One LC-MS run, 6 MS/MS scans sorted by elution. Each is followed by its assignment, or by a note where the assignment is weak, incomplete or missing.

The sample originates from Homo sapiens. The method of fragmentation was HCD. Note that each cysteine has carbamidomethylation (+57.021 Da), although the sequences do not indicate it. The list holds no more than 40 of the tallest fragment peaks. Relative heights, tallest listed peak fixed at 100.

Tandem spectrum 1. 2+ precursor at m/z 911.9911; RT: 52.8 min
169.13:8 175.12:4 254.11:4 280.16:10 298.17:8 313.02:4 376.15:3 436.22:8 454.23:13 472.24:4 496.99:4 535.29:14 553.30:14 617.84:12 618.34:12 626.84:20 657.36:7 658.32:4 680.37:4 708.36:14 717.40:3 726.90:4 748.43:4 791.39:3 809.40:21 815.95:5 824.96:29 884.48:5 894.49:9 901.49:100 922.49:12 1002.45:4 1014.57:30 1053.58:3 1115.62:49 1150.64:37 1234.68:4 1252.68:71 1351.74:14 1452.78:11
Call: SSPVTVHTLPSGPQLFR (confidence 0.99)
Elemental formula: C82H131N23O24; Source protein: Glucocorticoid modulatory element-binding protein 1 (GMEB1, Q9Y692); Observed mass: 1821.968 Da
Peak labels:
y1 175.12
b3-18 254.11
int. PVT-18 280.16
int. PVT 298.17
b5-18 454.23
b5 472.24
b6-18 553.30
y11-18^2 617.84
y11-18^2 13C 618.34
y11^2 626.84
a7 680.37
b7 708.36
y6 717.40
y13^2 726.90
b8-18 791.39
b8 809.40
y15-18^2 815.95
y15^2 824.96
y8 901.49
b9 922.49
y9 1014.57
y10 1115.62
y11-18 1234.68
y11 1252.68
y12 1351.74
y13 1452.78

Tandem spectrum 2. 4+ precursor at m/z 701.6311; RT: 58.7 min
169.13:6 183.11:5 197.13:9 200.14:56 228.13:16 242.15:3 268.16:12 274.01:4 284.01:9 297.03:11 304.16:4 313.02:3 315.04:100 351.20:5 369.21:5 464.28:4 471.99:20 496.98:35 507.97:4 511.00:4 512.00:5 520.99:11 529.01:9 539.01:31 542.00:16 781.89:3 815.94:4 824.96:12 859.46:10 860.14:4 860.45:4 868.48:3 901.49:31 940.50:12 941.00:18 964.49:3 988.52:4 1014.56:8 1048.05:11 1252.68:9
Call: NIPVATLSQGSSPVTVHTLPSGPQLFR (confidence 0.90)
Elemental formula: C125H203N35O38; Source protein: Glucocorticoid modulatory element-binding protein 1 (GMEB1, Q9Y692); Observed mass: 2802.495 Da
Peak labels:
a2 200.14
b2 228.13
int. PVA 268.16
int. PVAT 369.21
y15^2 824.96
y25^3 859.46
y16^2 868.48
y8 901.49
y18^2 940.50
y18^2 13C 941.00
y9 1014.56
y20^2 1048.05
y11 1252.68

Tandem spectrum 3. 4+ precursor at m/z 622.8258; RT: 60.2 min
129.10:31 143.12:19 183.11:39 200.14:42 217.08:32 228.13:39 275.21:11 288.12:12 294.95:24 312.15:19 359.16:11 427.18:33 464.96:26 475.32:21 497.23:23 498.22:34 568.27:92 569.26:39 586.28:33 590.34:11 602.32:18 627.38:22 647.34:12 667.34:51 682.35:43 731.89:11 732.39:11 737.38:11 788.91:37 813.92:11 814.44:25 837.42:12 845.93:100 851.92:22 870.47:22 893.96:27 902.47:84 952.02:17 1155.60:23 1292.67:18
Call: QVTDAAVLNNVAHTFGLM[+15.9949]DTVKK (confidence 0.99)
Elemental formula: C108H178N30O35S; Source protein: Glucocorticoid modulatory element-binding protein 1 (GMEB1, Q9Y692); Observed mass: 2487.274 Da
Peak labels:
y1-18 129.10
a2 200.14
int. TD 217.08
b2 228.13
y2 275.21
int. TDA 288.12
b3-17 312.15
int. TDAA 359.16
b4-17 427.18
y4 475.32
b5-18 497.23
b5-17 498.22
b6-18 568.27
b6 586.28
y5 590.34
b13^2 667.34
y12^2 682.35
y13^2 731.89
y13^2 13C 732.39
y6 737.38
y14^2 788.91
y15-17^2 837.42
y15^2 845.93
y16-64^2 870.47
y16-17^2 893.96
y16^2 902.47
y17^2 952.02
y10 1155.60
y11 1292.67

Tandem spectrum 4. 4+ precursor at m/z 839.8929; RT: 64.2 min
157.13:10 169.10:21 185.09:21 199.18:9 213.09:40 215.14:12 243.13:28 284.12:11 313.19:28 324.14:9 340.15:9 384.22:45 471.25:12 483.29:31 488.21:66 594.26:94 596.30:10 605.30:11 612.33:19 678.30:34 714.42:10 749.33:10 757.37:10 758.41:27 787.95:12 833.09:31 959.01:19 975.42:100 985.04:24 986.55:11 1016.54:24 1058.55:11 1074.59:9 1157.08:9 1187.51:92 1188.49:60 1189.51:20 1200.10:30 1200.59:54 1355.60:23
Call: AIQAVESTSEDGQTIIEIDPAPDPEAEDTEGK picked at isotope +1 (confidence 0.90)
Elemental formula: C140H223N35O60; Source protein: Glucocorticoid modulatory element-binding protein 1 (GMEB1, Q9Y692); Observed mass: 3355.542 Da (M+1 peak)
Peak labels:
a2 157.13
int. PA 169.10
int. DP-28 185.09
int. DP 213.09
int. TI 215.14
int. IE 243.13
int. DPA 284.12
b3 313.19
b4 384.22
int. IEID 471.25
b5 483.29
y9^2 488.21
y11^2 594.26
b6 612.33
y6 678.30
y7 749.33
y9 975.42
y11 1187.51
y13 1355.60

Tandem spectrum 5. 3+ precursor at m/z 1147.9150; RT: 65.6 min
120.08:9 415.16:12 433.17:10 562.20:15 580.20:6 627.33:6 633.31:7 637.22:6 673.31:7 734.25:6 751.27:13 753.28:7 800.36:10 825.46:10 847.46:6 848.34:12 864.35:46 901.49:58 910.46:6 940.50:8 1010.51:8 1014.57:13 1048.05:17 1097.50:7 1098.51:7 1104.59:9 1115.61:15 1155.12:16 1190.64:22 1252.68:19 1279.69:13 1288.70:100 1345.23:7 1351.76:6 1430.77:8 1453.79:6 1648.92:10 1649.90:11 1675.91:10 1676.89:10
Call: Q[+0.9840]SFSMGNIPVATLSQGSSPVTVHTLPSGPQLFR (confidence 0.80); QSFSMGN[+0.9840]IPVATLSQGSSPVTVHTLPSGPQLFR (confidence 0.10)
The fragments leave the site open.
Source protein: Glucocorticoid modulatory element-binding protein 1 (GMEB1, Q9Y692); Observed mass: 3440.723 Da
Peak labels (top candidate):
Imm-F 120.08
b4-18 433.17
b7 753.28
y8 901.49
y18^2 940.50
y9 1014.57
y20^2 1048.05
y21^2 1104.59
y10 1115.61
y22^2 1155.12
y23^2 1190.64
y11 1252.68
y25-18^2 1279.69
y25^2 1288.70
y26^2 1345.23
y12 1351.76
y28^2 1430.77
y15 1648.92

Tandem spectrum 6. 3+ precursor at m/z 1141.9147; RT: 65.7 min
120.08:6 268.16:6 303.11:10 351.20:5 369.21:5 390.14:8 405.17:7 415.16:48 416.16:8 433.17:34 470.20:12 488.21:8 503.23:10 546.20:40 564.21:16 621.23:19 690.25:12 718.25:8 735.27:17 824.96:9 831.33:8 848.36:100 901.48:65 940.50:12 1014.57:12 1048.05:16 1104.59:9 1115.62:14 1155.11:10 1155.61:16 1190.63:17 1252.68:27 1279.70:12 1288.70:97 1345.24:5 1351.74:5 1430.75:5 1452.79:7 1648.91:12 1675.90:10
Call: [-17.0265]-QSFSMGNIPVATLSQGSSPVTVHTLPSGPQLFR (confidence 0.99)
Elemental formula: C152H239N41O47S; Source protein: Glucocorticoid modulatory element-binding protein 1 (GMEB1, Q9Y692); Observed mass: 3422.722 Da
Peak labels:
Imm-F 120.08
int. PVA 268.16
int. MGN 303.11
int. PVAT 369.21
int. SMGN 390.14
a4 405.17
b4-18 415.16
b4 433.17
b5-18 546.20
b5 564.21
b6 621.23
b7-17 718.25
b7 735.27
y15^2 824.96
b8-17 831.33
b8 848.36
y8 901.48
y18^2 940.50
y9 1014.57
y20^2 1048.05
y21^2 1104.59
y10 1115.62
y22^2 1155.11
y22^2 13C 1155.61
y23^2 1190.63
y11 1252.68
y25-18^2 1279.70
y25^2 1288.70
y26^2 1345.24
y12 1351.74
y28^2 1430.75
y13 1452.79
y15 1648.91